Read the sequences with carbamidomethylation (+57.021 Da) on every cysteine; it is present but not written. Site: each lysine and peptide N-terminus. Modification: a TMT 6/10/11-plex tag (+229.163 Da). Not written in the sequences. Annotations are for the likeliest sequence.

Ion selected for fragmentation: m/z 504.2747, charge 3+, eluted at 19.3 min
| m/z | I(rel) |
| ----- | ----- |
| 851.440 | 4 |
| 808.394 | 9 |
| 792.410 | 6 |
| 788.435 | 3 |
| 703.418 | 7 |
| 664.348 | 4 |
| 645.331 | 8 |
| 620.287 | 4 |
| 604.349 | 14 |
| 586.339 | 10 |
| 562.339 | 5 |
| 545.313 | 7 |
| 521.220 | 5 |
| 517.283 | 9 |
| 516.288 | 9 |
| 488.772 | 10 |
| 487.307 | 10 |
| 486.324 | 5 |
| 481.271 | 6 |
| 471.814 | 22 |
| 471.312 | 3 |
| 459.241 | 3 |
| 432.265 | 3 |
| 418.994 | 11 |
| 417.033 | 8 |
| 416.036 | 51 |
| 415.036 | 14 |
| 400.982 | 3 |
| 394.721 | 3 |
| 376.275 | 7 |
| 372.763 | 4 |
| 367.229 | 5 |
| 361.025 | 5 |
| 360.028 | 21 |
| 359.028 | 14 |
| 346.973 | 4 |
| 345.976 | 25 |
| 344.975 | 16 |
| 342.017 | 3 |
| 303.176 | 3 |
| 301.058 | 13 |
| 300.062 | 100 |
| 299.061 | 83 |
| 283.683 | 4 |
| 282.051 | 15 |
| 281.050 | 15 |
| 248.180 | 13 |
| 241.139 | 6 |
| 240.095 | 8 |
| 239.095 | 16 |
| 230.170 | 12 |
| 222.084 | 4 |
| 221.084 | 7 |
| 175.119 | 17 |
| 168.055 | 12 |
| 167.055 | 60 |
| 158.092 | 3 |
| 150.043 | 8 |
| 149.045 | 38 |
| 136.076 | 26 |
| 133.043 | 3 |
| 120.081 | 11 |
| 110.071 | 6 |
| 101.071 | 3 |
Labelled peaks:
ion	m/z
y_1+ +R	175.119
y_2+ +Q	303.176
y_4+ +NV	516.288
y_5+ +E	645.331
y_6+ +Y	808.394
b_2+ +TT	432.265
b_4+ +AT	604.349
b_5+ +V	703.418
y_1-NH3+	158.092
b_4-H2O+	586.339
Q immonium	101.071
Y immonium	136.076
tag ion	230.170
First choice: TTATVYENVQR (0.90)
Molecular formula: C62[13C]4H108N17[15N]O22 | Organism: Oceanidesulfovibrio marinus | Measured neutral mass: 1509.802 Da

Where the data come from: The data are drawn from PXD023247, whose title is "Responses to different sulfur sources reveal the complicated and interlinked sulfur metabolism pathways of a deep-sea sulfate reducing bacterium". Sample organism: Oceanidesulfovibrio marinus. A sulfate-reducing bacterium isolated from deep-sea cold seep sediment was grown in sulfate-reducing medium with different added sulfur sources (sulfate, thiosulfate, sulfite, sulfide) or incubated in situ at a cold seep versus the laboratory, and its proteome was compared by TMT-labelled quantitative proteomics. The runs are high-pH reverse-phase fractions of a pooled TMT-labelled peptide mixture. Experimental condition: run type: fraction series; strain: CS1; material: cells. Proteins were digested with trypsin. Tandem mass spectra were obtained on Q Exactive Plus by means of HCD fragmentation.